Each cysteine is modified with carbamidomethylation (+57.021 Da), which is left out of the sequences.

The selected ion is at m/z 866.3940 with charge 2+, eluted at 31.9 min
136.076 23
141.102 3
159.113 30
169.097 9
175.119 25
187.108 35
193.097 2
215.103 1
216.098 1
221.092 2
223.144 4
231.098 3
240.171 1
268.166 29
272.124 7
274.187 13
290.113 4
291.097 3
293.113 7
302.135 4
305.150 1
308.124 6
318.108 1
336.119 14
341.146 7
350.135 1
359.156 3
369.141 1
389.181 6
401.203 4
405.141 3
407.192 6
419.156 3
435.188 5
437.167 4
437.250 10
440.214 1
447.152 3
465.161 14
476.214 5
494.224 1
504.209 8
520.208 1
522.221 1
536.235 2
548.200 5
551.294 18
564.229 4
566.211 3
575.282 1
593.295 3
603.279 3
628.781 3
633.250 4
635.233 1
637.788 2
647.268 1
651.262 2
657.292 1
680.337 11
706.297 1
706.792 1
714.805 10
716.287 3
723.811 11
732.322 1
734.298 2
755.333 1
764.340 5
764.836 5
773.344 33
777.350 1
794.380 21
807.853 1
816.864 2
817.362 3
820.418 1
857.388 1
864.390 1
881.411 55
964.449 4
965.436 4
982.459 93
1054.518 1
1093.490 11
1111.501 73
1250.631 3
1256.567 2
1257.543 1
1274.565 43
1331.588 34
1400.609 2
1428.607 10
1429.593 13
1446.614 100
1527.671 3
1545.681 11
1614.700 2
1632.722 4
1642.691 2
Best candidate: VSVN[Deamidated]GYETSNENYVR
Estimated confidence: high, 99%
Theoretical neutral mass: 1730.7748 Da | Precursor error: -0.8 ppm | Explained intensity: 87% | Cleavages seen: 14 of 14 | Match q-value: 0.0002 | Measured neutral mass: 1730.773 Da | Residues whose order the peaks leave open: none
Annotation:
136.076  immonium Y
159.113  a2
169.097  b2-H2O
175.119  y1
187.108  b2
193.097  internal-GY-CO
215.103  internal-VN[Deamidated]
221.092  internal-GY
231.098  internal-ET
268.166  b3-H2O
272.124  internal-VN[Deamidated]G
274.187  y2
293.113  internal-YE
302.135  internal-SVN[Deamidated]
336.119  internal-N[Deamidated]GY
350.135  internal-GYE
359.156  internal-SVN[Deamidated]G
401.203  b4
435.188  internal-VN[Deamidated]GY
437.250  y3
440.214  b5-H2O
465.161  internal-N[Deamidated]GYE
551.294  y4
603.279  b6-H2O
628.781  y10-H2O(2+)
637.788  y10(2+)
657.292  y11-H2O(2+)
680.337  y5
714.805  y12-H2O(2+)
723.811  y12(2+)
732.322  b7-H2O
764.340  y13-H2O(2+)
764.836  y13-NH3(2+)
773.344  y13(2+)
777.350  y6-NH3
794.380  y6
807.853  y14-H2O(2+)
816.864  y14(2+)
817.362  y14(2+)+i
857.388  precursor-H2O(2+)
864.390  y7-NH3
881.411  y7
964.449  y8-H2O
965.436  y8-NH3
982.459  y8
1093.490  y9-H2O
1111.501  y9
1257.543  y10-NH3
1274.565  y10
1331.588  y11
1428.607  y12-H2O
1429.593  y12-NH3
1446.614  y12
1527.671  y13-H2O
1545.681  y13
1614.700  y14-H2O
1632.722  y14

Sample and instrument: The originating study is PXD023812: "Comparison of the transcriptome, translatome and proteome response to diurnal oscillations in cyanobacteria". The origin of the sample is Synechocystis sp. PCC 6803 substr. GT-I. Sample conditions: strain: PCC 6803 substrain GT-I; material: cells; medium: BG-11; setting: turbidostat photobioreactor, artificial day-night light regime, 7% CO2. The peptides result from digestion with trypsin. Peptides were fragmented with HCD and the spectra were recorded on Q Exactive HF.